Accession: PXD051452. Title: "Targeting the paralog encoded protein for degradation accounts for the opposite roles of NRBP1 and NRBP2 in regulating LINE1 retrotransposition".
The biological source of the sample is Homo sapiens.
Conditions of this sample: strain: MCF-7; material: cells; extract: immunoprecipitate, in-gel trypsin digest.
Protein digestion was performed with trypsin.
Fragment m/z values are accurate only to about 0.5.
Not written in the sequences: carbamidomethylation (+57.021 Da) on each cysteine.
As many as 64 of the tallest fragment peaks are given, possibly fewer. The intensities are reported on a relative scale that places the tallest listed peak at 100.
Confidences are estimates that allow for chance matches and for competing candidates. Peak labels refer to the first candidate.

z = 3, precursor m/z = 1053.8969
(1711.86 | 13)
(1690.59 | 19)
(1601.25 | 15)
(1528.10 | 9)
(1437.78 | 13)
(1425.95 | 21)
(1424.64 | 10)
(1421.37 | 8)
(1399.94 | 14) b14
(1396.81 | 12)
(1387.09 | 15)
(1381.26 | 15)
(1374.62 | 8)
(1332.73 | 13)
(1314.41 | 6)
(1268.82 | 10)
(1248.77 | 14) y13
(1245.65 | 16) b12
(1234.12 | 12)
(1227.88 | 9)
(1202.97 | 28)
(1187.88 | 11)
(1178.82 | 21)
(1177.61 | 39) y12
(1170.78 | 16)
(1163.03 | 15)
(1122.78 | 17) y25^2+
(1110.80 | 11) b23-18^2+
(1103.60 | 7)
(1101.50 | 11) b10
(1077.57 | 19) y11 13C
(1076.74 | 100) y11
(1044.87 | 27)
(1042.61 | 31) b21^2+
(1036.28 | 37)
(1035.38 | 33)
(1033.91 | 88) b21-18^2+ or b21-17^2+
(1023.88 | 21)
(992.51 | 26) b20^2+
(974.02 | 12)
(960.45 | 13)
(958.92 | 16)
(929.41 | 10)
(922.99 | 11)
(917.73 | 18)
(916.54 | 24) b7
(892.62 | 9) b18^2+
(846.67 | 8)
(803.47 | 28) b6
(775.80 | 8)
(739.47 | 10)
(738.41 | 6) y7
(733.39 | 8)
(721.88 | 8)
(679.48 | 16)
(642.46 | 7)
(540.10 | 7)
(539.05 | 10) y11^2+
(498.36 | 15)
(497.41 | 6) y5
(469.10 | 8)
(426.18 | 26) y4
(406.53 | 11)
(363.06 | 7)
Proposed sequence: [Delta:H(2)C(2)]-QRHELLLGAGSGPGAGQQQATPGALLQAGPPR, 0.85
Precursor mass error: -0.3 ppm | Explained intensity: 44% | Bonds covered: 12 of 31 | Protein: U5 small nuclear ribonucleoprotein 40 kDa protein (SNRNP40, Q96DI7) | Species: Homo sapiens | Precursor neutral mass: 3158.669 Da | Order not fixed by the main ion series: Q1-L6, G8-G10, S11-G12, P13-G14, A15-Q18, P22-L25, L26-Q27, G29-R32